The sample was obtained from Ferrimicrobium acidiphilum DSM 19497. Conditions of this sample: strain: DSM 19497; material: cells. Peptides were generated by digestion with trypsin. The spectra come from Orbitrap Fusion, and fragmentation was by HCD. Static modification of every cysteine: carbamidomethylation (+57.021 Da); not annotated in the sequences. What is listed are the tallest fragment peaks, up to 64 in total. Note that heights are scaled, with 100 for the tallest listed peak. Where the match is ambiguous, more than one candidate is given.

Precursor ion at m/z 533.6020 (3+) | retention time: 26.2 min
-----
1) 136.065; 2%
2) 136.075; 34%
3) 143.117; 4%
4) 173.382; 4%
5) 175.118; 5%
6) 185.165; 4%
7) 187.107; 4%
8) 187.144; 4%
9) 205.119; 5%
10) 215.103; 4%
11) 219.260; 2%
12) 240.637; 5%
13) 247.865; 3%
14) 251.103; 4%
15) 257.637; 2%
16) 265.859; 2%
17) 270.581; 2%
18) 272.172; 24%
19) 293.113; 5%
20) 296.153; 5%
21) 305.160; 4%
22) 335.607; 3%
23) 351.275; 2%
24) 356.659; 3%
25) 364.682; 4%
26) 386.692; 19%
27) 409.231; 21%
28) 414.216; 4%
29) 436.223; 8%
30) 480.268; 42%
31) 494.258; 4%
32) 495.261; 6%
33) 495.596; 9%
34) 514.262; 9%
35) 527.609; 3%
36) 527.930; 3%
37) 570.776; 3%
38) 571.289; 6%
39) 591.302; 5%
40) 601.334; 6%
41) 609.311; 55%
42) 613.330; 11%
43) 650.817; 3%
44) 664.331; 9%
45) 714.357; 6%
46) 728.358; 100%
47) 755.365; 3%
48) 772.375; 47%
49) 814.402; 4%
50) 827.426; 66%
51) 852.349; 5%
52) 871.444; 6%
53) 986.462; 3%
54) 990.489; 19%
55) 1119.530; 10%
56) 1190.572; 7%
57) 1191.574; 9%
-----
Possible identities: {"DRLEVDVYEAHPR": "99%"}
Mods: none | Elemental formula: C69H107N21O23 | Calculated monoisotopic mass: 1597.7849 Da | Cleavages seen: 10 of 12 | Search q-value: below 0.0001 | Protein match: Salicylate biosynthesis isochorismate synthase (pchA, A0A0D8FUA3) | Order not shown by the fragments: R2-E4
Assignments: 136.075 (immonium Y) | 175.118 (y1) | 187.107 (internal VD-CO) | 205.119 (y3 2+) | 215.103 (internal VD) | 240.637 (y4 2+) | 257.637 (b4 2+) | 272.172 (y2) | 293.113 (internal YE) | 296.153 (y5-H2O 2+) | 305.160 (y5 2+) | 364.682 (b6 2+) | 386.692 (y6 2+) | 409.231 (y3) | 414.216 (b7 2+) | 436.223 (y7 2+) | 480.268 (y4) | 495.261 (y12 3+) | 495.596 (y12 3+ 13C) | 514.262 (b4) | 527.930 (precursor-NH3 3+) | 591.302 (y5-H2O) | 609.311 (y5) | 613.330 (b5) | 728.358 (b6) | 772.375 (y6) | 827.426 (b7) | 871.444 (y7) | 986.462 (y8) | 990.489 (b8) | 1119.530 (b9) | 1190.572 (b10) | 1191.574 (b10 13C)